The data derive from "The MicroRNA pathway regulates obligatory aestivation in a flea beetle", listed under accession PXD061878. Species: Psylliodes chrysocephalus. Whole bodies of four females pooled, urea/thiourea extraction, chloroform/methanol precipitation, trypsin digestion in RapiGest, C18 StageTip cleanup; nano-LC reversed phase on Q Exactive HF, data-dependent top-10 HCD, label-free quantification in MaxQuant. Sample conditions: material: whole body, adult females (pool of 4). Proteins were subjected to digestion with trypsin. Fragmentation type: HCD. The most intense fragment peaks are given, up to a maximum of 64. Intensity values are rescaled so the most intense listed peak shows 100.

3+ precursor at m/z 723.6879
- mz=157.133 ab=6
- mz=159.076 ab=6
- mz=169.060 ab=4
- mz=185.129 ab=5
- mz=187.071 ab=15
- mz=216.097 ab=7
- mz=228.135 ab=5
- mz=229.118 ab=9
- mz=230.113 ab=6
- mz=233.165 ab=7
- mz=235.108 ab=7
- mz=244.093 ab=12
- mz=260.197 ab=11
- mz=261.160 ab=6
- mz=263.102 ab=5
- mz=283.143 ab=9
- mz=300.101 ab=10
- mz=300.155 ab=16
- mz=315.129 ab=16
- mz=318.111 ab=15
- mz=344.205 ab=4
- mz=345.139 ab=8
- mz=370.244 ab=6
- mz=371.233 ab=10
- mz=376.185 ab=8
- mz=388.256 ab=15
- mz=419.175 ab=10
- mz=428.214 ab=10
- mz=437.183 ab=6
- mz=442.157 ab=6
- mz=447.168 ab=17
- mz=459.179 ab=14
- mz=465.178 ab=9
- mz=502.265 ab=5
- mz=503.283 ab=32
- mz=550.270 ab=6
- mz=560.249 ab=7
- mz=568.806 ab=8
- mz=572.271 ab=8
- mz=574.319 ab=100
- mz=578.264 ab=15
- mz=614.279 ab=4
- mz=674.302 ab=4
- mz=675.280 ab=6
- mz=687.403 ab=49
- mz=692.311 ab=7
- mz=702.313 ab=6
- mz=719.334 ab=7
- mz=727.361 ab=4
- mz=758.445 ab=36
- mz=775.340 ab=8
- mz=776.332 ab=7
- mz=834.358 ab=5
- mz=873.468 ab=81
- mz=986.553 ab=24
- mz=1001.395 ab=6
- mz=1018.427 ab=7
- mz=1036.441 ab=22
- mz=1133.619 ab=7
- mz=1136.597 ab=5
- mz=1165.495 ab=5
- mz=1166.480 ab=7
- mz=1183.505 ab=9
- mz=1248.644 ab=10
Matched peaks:
| m/z | ion |
|---|---|
| 260.20 | y2 +LK |
| 388.26 | y3 +Q |
| 503.28 | y4 +D |
| 574.32 | y5 +A |
| 687.40 | y6 +I |
| 344.21 | y6 2+ |
| 758.45 | y7 +A |
| 873.47 | y8 +D |
| 986.55 | y9 +L |
| 1133.62 | y10 +F |
| 1248.64 | y11 +D |
| 187.07 | b2 +EG |
| 318.11 | b3 +M |
| 465.18 | b4 +F |
| 578.26 | b5 +L |
| 692.31 | b6 +N |
| 1036.44 | b9 +TQD |
| 1183.51 | b10 +F |
| 370.24 | y3-H2O |
| 169.06 | b2-H2O |
| 300.10 | b3-H2O |
| 447.17 | b4-H2O |
| 560.25 | b5-H2O |
| 674.30 | b6-H2O |
| 675.28 | b6-NH3 |
| 775.34 | b7-H2O |
| 776.33 | b7-NH3 |
| 1018.43 | b9-H2O |
| 1165.50 | b10-H2O |
| 1166.48 | b10-NH3 |
| 159.08 | a2 |
| 437.18 | a4 |
| 550.27 | a5 |
| 157.13 | internal AI-CO |
| 185.13 | internal AI |
| 216.10 | internal NT |
| 228.14 | internal LN |
| 229.12 | internal LD |
| 230.11 | internal TQ |
| 233.17 | internal FL-CO |
| 235.11 | internal DF-CO |
| 244.09 | internal QD |
| 261.16 | internal FL |
| 263.10 | internal DF |
| 300.16 | internal LDA |
| 315.13 | internal ADQ |
| 345.14 | internal TQD |
| 376.19 | internal DFL |
| 428.21 | internal IADQ |
Putative peptide: EGMFLNTQDFLDAIADQLK, 99%
PTMs: none
Bond coverage: 15 of 18
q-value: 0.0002
Organism: Psylliodes chrysocephalus
Neutral mass: 2168.042 Da
Residues whose order the peaks leave open: E1-G2, T7-Q8, L18-K19